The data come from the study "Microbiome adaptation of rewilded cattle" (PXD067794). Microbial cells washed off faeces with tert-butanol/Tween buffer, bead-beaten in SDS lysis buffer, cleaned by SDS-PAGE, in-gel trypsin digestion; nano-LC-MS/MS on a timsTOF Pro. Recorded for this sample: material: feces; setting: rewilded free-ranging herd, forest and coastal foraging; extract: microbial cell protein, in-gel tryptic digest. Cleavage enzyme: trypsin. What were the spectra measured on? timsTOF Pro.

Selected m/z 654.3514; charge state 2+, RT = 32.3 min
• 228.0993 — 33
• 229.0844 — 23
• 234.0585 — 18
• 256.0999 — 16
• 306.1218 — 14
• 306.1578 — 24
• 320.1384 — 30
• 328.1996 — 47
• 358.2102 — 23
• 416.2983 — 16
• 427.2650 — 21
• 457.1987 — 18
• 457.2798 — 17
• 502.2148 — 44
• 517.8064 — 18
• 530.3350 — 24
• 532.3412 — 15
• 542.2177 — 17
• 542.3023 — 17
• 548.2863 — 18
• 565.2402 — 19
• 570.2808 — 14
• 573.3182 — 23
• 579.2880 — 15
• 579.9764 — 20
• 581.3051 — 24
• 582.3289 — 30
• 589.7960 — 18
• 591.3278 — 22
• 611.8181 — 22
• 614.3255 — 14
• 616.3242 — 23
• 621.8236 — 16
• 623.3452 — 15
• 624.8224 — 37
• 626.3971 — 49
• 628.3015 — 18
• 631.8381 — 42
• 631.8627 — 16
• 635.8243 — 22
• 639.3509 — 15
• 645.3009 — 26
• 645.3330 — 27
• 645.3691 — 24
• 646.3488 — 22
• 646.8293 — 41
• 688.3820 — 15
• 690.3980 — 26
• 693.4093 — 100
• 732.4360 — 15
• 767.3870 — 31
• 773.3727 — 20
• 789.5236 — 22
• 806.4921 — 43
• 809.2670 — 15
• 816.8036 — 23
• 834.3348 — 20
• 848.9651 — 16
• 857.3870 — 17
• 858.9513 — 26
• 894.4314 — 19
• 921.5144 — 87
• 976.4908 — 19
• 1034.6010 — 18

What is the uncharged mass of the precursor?
Mass (neutral) 1306.688 Da, computed as (m/z − 1.00728) × 2.

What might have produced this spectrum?
(+57.02)-SEIDLYNIRK
How sure: 90%

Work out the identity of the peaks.
416.2983 (y3), 530.3350 (y4), 693.4093 (y5), 806.4921 (y6), 921.5144 (y7), 1034.6010 (y8), 517.8064 (y8^2), 582.3289 (y9^2), 502.2148 (b4), 581.3051 (b9^2), 573.3182 (y9-18^2)

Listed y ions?
y3, y4, y5, y6, y7, y8 and y9.

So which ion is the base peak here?
The peak at m/z 693.4093 is y5: the last 5 residues (YNIRK), charge 1+.

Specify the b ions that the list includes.
b4 and b9.